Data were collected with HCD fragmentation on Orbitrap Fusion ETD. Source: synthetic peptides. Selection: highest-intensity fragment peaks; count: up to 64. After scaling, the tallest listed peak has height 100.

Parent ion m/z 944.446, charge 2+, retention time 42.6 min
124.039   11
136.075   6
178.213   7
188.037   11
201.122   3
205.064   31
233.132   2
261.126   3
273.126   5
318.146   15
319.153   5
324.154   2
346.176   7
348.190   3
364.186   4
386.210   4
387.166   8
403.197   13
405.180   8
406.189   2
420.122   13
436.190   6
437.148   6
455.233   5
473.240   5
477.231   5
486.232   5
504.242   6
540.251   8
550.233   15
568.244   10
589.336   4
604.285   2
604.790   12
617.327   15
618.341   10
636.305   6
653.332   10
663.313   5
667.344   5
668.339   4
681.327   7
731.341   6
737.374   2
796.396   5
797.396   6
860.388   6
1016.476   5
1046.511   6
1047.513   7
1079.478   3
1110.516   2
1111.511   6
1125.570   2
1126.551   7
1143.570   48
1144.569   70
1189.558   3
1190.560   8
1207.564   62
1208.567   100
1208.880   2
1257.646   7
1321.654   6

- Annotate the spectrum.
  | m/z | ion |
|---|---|
| 348.190 | y3 |
| 477.231 | y4 |
| 737.374 | y6 |
| 1110.516 | y9 |
| 1207.564 | y10 |
| 604.285 | y10²⁺ |
| 205.064 | b2 |
| 318.146 | b3 |
| 405.180 | b4 |
| 568.244 | b5 |
| 681.327 | b6 |
| 1046.511 | y9-CH4SO |
| 1143.570 | y10-CH4SO |
| 1189.558 | y10-H2O |
| 387.166 | b4-H2O |
| 504.242 | b5-CH4SO |
| 550.233 | b5-H2O |
| 617.327 | b6-CH4SO |
| 663.313 | b6-H2O |
| 540.251 | a5 |
| 653.332 | a6 |
| 324.154 | int. PPE |
| 346.176 | int. LSY-H2O |
| 364.186 | int. LSY |
| 731.341 | int. PPEM(ox)FL |
| 136.075 | immonium Y |
| 319.153 | b3 isotope |
| 406.189 | b4 isotope |
| 618.341 | b6-CH4SO isotope |
| 1047.513 | y9-CH4SO isotope |

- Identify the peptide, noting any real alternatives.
  GM(ox)LSYIPPEM(ox)FLESNK (confidence 0.99)

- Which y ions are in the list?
  y3, y4, y6, y9 and y10.

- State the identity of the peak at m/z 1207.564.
  You are looking at y10 at m/z 1207.564, which corresponds to the last 10 residues (PPEMFLESNK), charge 1+.

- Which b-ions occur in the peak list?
  b2, b3, b4, b5 and b6.